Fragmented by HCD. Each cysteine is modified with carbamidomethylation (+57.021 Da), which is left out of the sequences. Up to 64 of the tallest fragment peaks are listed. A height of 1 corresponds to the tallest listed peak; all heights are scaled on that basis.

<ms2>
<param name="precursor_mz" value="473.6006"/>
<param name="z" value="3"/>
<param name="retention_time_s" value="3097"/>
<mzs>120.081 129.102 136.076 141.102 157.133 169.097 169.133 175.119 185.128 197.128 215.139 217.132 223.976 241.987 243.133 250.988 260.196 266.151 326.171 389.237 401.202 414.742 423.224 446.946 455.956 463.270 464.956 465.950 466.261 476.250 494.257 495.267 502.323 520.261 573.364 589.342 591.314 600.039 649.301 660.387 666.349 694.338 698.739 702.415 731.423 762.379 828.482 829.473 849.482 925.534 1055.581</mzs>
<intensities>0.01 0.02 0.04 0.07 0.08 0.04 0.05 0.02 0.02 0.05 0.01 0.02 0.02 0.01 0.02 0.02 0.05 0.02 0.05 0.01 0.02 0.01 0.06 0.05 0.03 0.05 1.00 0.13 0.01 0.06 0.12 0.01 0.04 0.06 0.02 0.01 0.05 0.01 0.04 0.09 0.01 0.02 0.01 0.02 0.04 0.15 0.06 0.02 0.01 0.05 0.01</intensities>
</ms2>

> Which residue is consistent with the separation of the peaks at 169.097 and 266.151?
The residue mass of proline (P) is 97.053, which matches the gap of 97.054.

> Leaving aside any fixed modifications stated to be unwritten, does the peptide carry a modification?
Negative.

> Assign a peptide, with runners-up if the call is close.
APPVEPPASALELK (near certain, 99%)

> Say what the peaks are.
y1-H2O	129.10
a2	141.10
b2	169.10
y2	260.20
b3	266.15
internal-PVE	326.17
y3	389.24
internal-SALE	401.20
y8 2+	414.74
internal-PPVE	423.22
y9 2+	463.27
a5	466.26
b5-H2O	476.25
b5	494.26
y4	502.32
y5	573.36
b6	591.31
y6	660.39
y7	731.42
y8	828.48
y9	925.53

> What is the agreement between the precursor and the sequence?
We calculate m/z 473.6012, so the error is -1.2 ppm.

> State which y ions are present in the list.
y2, y3, y4, y5, y6, y7, y8 and y9.

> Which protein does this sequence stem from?
Putative uncharacterized protein CDRT15P3 (CDRT15P3, P0DPF6), residues 76 to 89.

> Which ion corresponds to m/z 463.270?
The ion y9 2+ accounts for m/z 463.270: the last 9 residues (PPASALELK), charge 2+.